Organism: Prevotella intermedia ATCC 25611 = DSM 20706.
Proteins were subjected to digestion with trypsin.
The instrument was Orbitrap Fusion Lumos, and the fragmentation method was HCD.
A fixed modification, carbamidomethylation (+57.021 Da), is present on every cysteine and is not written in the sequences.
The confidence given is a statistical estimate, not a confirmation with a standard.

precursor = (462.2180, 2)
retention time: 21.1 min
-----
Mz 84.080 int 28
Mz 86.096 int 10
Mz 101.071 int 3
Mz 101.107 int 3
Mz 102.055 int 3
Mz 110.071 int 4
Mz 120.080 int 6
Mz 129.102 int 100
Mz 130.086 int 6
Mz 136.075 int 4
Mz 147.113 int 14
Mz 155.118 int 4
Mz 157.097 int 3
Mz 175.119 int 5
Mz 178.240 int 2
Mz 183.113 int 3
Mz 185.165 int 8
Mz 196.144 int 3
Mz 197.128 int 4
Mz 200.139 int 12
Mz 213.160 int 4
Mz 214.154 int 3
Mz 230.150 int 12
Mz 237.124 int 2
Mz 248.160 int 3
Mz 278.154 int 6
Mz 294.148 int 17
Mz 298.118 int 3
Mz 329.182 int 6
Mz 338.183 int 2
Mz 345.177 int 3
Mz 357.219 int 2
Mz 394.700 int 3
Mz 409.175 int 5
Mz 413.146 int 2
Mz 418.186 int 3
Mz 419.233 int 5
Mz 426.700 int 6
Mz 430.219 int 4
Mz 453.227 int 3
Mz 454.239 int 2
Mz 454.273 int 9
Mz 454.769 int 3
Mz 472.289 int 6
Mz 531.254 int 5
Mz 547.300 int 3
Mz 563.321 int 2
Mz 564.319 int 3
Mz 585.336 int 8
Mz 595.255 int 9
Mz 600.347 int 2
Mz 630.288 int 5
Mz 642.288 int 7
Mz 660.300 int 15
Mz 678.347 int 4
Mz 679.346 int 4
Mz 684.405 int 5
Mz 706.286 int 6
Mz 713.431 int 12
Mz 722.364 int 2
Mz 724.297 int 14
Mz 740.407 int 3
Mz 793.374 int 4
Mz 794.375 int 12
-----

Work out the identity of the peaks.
{"y1 +K": 147.113, "y2 +M[Oxidation]": 294.148, "y3 +D": 409.175, "y4 +W": 595.255, "y5 +E": 724.297, "y6²⁺ +K": 426.700, "b2 +AK": 200.139, "b3 +E": 329.182, "b5 +WD": 630.288, "y1-H2O": 129.102, "y1-NH3": 130.086, "y2-CH4SO": 230.150, "y3-CH4SO": 345.177, "y4-CH4SO": 531.254, "y5-CH4SO": 660.300, "y5-H2O": 706.286, "y6-CH4SO²⁺": 394.700, "y6-NH3²⁺": 418.186, "b2-NH3": 183.113, "precursor-CH4SO²⁺": 430.219, "imm. K-NH3": 84.080, "imm. K": 101.107, "imm. E": 102.055}

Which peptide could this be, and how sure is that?
AKEWDM[Oxidation]K
Probability: 0.99

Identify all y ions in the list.
y1, y2, y3, y4, y5 and y6.

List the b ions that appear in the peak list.
b2, b3 and b5.